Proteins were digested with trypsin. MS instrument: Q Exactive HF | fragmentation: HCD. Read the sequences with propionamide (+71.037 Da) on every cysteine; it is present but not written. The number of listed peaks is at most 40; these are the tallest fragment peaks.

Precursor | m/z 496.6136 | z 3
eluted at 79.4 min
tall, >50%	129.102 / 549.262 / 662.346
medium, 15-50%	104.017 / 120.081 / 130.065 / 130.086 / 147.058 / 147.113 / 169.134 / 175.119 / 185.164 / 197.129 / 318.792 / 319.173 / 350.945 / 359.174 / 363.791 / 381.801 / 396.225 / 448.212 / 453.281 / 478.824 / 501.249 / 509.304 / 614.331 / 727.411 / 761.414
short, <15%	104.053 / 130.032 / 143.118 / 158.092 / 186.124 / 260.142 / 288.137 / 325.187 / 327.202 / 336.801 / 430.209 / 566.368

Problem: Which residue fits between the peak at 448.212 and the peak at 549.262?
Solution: For a gap of 101.050, the match is threonine (T), with residue mass 101.048.

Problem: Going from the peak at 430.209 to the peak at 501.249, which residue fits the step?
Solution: Here the gap is 71.040, a match for alanine (A) with its residue mass of 71.037.

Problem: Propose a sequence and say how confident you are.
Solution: CLAAALIVLTESGR
Posterior probability: 0.99
Competing matches: n/a

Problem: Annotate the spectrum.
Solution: 549.26 [y5], 662.35 [y6], 614.33 [b6], 761.41 [y7], 319.17 [y3], 448.21 [y4], 501.25 [b5], 147.06 [a1], 359.17 [b3], 175.12 [y1], 727.41 [b7], 158.09 [y1-NH3], 288.14 [b2], 260.14 [a2], 327.20 [internal LAAA], 430.21 [b4]

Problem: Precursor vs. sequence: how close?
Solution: Expected m/z 496.6132; deviation +0.8 ppm.

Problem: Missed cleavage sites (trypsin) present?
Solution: No.

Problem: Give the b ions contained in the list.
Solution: b2, b3, b4, b5, b6 and b7.

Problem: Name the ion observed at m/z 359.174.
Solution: m/z 359.174, ion b3, the first 3 residues (CLA), charge 1+.